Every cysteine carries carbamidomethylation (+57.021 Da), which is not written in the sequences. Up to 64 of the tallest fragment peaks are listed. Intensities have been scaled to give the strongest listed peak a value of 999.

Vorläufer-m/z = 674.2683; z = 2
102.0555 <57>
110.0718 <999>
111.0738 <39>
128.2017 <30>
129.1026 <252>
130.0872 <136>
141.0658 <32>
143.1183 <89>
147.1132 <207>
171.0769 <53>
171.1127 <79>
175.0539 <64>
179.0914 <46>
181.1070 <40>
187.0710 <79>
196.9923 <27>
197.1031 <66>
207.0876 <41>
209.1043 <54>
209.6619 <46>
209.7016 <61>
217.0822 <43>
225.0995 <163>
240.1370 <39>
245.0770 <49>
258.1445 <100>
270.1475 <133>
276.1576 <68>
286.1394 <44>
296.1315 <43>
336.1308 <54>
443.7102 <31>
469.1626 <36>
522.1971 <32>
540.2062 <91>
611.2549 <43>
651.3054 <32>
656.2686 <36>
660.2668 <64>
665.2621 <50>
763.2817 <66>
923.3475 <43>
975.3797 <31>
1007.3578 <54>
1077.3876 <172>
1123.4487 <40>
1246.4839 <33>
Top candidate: no peptide assigned

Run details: Biological source: Rattus norvegicus. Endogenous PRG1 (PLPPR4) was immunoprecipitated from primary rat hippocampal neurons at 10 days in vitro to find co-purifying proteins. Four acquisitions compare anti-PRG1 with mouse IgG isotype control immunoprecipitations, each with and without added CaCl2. Experimental condition: material: primary hippocampal neurons, immunoprecipitate; time: 10 days in vitro. Protease: trypsin. Tandem mass spectra were obtained on Q Exactive HF-X. Peaks come from MaxQuant's processed lists, in which most multiply charged fragments are given as 1+.